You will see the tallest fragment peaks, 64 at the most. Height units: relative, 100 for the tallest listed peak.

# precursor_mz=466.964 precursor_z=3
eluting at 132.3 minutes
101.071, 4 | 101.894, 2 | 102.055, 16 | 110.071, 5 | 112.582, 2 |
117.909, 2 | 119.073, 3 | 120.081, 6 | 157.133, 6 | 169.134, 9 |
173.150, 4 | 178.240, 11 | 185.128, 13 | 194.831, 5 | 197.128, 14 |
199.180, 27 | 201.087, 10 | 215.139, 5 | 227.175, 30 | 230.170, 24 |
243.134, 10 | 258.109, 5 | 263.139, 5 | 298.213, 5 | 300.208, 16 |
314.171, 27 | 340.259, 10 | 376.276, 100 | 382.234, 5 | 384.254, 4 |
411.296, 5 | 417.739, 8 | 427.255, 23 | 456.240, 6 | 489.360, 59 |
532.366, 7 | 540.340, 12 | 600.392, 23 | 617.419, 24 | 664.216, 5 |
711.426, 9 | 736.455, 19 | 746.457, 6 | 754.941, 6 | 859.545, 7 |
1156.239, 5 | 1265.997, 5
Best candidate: ILLAELEQLK[TMT6plex]
ID confidence: almost certain
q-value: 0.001
Observed mass: 1397.870 Da
Annotation:
- immonium Q, 101.071
- immonium E, 102.055
- LA-CO internal, 157.133
- LA internal, 185.128
- a2, 199.180
- AE internal, 201.087
- EL-CO internal, 215.139
- b2, 227.175
- cleaved tag, 230.170
- EL internal, 243.134
- EQ internal, 258.109
- LLA internal, 298.213
- LAE internal, 314.171
- b3, 340.259
- y1, 376.276
- b4, 411.296
- LLAE internal, 427.255
- y2, 489.360
- b5, 540.340
- y3-NH3, 600.392
- y3, 617.419
- y4, 746.457
- y5, 859.545

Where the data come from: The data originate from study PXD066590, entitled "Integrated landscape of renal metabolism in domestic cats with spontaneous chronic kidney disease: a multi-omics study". organism=Felis catus. Conditions of this sample: material: kidney medulla. Proteins were subjected to digestion with trypsin. Tandem mass spectra were obtained on Orbitrap Fusion Lumos.